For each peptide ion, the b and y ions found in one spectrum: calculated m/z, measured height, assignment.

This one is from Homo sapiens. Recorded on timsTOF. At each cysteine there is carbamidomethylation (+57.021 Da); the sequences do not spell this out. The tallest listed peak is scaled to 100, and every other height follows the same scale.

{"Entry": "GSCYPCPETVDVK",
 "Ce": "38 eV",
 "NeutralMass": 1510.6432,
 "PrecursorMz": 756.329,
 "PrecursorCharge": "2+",
 "peaks": [[246.1812,29,"y2"],[305.0914,68,"b3"],[361.2082,100,"y3"],[460.2766,48,"y4"],[468.1548,43,"b4"],[561.3243,29,"y5"],[565.2075,37,"b5"],[690.3668,21,"y6"],[725.2382,21,"b6"],[787.4196,47,"y7"],[947.4503,32,"y8"],[1044.5031,79,"y9"],[1052.3812,36,"b9"],[1207.5664,32,"y10"]]}

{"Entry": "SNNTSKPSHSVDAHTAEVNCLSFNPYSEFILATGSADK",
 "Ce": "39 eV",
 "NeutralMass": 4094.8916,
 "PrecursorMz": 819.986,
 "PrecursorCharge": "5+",
 "peaks": [[420.2089,100,"y4"],[477.2254,55,"b9²⁺"],[477.2303,55,"y5"],[578.2780,57,"y6"],[649.3151,50,"y7"],[749.8748,43,"y14²⁺"],[762.3992,38,"y8"],[875.4833,56,"y9"],[931.9350,44,"b18²⁺"],[1022.5517,68,"y10"],[1060.5039,45,"y19²⁺"],[1238.6263,59,"y12"],[1401.6897,16,"y13"]]}

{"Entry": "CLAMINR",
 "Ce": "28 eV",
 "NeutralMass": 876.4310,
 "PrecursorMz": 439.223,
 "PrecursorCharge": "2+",
 "peaks": [[345.1591,100,"b3"],[402.2459,88,"y3"],[533.2864,45,"y4"],[604.3235,21,"y5"],[717.4076,43,"y6"]]}

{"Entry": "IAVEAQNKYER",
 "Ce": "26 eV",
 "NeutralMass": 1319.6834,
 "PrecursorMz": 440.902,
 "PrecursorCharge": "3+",
 "peaks": [[454.7329,23,"y7²⁺"],[467.2249,57,"y3"],[519.2542,72,"y8²⁺"],[568.7884,100,"y9²⁺"],[595.3198,38,"y4"],[604.3069,35,"y10²⁺"],[709.3628,20,"y5"],[837.4213,7,"y6"],[908.4584,38,"y7"],[1037.5011,13,"y8"],[1146.5790,16,"b10"]]}

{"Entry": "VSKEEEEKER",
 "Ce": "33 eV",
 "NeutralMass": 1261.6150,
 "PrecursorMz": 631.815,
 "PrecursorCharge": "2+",
 "peaks": [[304.1616,37,"y2"],[432.2565,45,"y3"],[444.2453,100,"b4"],[561.2991,24,"y4"],[573.2878,82,"b5"],[690.3417,71,"y5"],[819.3843,79,"y6"],[948.4269,93,"y7"],[1076.5219,66,"y8"],[1163.5538,43,"y9"]]}

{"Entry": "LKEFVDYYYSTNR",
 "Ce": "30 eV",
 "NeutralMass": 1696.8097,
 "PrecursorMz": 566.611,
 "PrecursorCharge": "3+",
 "peaks": [[390.2096,21,"y3"],[477.2416,66,"y4"],[640.3049,100,"y5"],[732.3926,51,"b6"],[803.3682,51,"y6"],[895.4560,50,"b7"]]}

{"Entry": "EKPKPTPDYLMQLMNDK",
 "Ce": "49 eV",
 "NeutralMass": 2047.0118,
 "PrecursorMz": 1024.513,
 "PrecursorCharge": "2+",
 "peaks": [[355.1976,68,"b3"],[483.2926,45,"b4"],[507.2231,62,"y4"],[620.3073,90,"y5"],[748.3658,20,"y6"],[893.4727,46,"b8"],[1056.5360,32,"b9"],[1169.6201,100,"b10"],[1468.6810,30,"y12"]]}

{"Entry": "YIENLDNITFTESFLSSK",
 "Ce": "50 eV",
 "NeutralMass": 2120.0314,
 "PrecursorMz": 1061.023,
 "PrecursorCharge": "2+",
 "peaks": [[277.1547,22,"b2"],[520.2402,62,"b4"],[581.3293,100,"y5"],[633.3243,83,"b5"],[668.3614,77,"y6"],[748.3512,52,"b6"],[797.4039,88,"y7"],[862.3941,74,"b7"],[898.4517,60,"y8"],[975.4782,51,"b8"],[1146.5677,40,"y10"],[1259.6519,77,"y11"],[1373.6947,66,"y12"]]}

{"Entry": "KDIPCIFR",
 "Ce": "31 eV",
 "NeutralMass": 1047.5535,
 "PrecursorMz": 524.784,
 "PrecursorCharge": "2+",
 "peaks": [[322.1874,55,"y2"],[357.2133,58,"b3"],[435.2714,12,"y3"],[454.2660,45,"b4"],[595.3021,31,"y4"],[692.3549,100,"y5"],[727.3807,17,"b6"],[805.4389,23,"y6"],[874.4492,26,"b7"],[920.4658,57,"y7"]]}

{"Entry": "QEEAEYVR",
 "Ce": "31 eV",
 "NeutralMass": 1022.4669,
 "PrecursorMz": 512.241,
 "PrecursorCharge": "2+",
 "peaks": [[274.1874,31,"y2"],[437.2507,59,"y3"],[458.1881,32,"b4"],[566.2933,80,"y4"],[637.3304,100,"y5"],[766.3730,26,"y6"],[849.3625,34,"b7"],[895.4156,11,"y7"]]}